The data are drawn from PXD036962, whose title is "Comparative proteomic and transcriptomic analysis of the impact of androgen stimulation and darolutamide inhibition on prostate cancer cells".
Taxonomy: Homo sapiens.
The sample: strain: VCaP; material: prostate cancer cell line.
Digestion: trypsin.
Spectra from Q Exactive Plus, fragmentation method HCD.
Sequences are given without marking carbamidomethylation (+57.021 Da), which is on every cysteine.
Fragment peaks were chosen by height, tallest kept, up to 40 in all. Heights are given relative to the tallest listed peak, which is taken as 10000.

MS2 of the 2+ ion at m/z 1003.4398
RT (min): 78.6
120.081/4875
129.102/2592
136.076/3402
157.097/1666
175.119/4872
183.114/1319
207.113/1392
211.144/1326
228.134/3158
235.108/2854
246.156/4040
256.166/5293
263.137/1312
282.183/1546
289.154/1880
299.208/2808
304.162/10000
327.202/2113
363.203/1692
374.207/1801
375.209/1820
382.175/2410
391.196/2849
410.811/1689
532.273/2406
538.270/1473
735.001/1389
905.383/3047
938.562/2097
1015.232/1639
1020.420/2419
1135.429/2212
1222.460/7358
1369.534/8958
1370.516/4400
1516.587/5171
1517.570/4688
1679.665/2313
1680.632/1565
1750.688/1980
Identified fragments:
175.119 y1
304.162 y2
532.273 y4
905.383 y7
1020.420 y8
1135.429 y9
1222.460 y10
1369.534 y11
1516.587 y12
1679.665 y13
1750.688 y14
157.097 b2
256.166 b3
327.202 b4
129.102 a2
299.208 a4
207.113 int AY-CO
228.134 int GVA
235.108 int AY
382.175 int AYF
391.196 int GVAY
120.081 imm(F)
136.076 imm(Y)
First choice: VGVAYFFSDDEEDLDER
Reliability: confident
Elemental formula: C88H124N20O34; Calculated monoisotopic mass: 2004.8589 Da; Error: +3.1 ppm; Intensity explained: 71%; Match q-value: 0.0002; Organism: Homo sapiens